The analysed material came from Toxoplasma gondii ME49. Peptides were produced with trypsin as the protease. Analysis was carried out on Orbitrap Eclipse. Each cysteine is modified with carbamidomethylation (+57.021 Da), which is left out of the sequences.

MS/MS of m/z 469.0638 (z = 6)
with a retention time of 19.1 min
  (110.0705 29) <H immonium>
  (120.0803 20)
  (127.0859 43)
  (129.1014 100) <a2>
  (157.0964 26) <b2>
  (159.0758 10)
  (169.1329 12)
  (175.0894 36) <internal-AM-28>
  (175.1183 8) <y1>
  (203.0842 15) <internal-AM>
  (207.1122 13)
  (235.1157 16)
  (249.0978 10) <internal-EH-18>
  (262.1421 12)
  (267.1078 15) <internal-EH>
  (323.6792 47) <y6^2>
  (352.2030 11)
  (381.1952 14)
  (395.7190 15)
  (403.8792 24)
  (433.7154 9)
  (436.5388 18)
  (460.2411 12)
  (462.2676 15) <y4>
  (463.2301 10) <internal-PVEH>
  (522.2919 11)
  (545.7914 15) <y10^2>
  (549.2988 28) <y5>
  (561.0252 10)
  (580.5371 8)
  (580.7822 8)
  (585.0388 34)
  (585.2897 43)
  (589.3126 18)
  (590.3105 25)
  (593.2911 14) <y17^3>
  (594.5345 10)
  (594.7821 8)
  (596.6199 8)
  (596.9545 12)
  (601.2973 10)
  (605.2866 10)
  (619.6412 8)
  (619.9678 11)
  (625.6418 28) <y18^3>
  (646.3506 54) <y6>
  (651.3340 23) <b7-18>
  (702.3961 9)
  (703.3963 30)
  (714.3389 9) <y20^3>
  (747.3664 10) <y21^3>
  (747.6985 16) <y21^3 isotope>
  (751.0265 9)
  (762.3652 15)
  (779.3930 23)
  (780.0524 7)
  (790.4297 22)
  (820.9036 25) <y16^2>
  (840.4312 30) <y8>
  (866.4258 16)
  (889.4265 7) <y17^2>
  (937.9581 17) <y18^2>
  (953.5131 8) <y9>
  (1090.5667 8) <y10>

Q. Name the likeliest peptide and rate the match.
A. GVAMNPVEHPHGGGNHQHIGHPSTVSR, very high, 99%

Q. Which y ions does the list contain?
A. y1, y4, y5, y6, y8, y9, y10, y16, y17, y18, y20 and y21.

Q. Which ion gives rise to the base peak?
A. You are looking at a2 at m/z 129.1014, which corresponds to the first 2 residues (GV), charge 1+, minus CO.

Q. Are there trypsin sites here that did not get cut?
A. It has none.

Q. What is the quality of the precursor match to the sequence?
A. m/z calculated: 469.0635. Resulting error: +0.6 ppm.